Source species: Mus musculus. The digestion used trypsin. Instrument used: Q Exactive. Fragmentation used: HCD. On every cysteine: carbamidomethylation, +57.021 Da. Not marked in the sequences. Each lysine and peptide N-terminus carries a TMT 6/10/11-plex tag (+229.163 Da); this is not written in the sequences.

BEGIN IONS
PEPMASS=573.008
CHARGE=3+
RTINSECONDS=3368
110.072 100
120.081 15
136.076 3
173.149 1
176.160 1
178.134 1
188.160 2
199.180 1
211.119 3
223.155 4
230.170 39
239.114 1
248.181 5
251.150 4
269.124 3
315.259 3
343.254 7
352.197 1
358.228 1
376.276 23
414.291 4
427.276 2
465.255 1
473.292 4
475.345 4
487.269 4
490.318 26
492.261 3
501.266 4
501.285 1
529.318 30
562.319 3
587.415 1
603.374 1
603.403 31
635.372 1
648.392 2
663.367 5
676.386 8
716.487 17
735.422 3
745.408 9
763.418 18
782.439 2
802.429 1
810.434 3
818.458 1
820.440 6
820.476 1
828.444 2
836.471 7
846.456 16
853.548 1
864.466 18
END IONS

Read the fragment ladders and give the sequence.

Neutral precursor mass: 1716.002 Da, from m/z 573.008 at charge 3+.

y series read C-terminus first; origin at water plus a proton (19.018):
y1 376.276: +357.258 = K(+229.16)
y2 490.318: +114.042 = N
y3 603.403: +113.085 = L/I
y4 716.487: +113.084 = L/I
y5 853.548: +137.061 = H
Final y -> MH+: 863.46 = a stretch that the mass alone does not identify

Stepping through the b ions from the N-terminus, beginning from a proton (1.007):
b1 343.254: +342.247 = L/I with the terminal +229.16
b2 414.291: +71.037 = A
b3 529.318: +115.027 = D
b4 676.386: +147.068 = F
b5 763.418: +87.032 = S
b6 864.466: +101.048 = T

The assignment is IADFSTHLINK, and calculation gives its mass as 1715.998 Da. Note that the steps do not separate L from I.

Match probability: 0.99
Explained peaks: 110.072 is H immonium, 120.081 is F immonium, 211.119 is internal TH-CO, 223.155 is internal HL-CO, 230.170 is tag ion, 239.114 is internal TH, 251.150 is internal HL, 315.259 is a1, 343.254 is b1, 352.197 is internal THL, 376.276 is y1, 414.291 is b2, 427.276 is y5(2+), 473.292 is y2-NH3, 490.318 is y2, 492.261 is b7-H2O(2+), 501.266 is b7(2+), 529.318 is b3, 603.403 is y3, 648.392 is a4, 676.386 is b4, 716.487 is y4, 735.422 is a5, 745.408 is b5-H2O, 763.418 is b5, 836.471 is a6, 846.456 is b6-H2O, 853.548 is y5, 864.466 is b6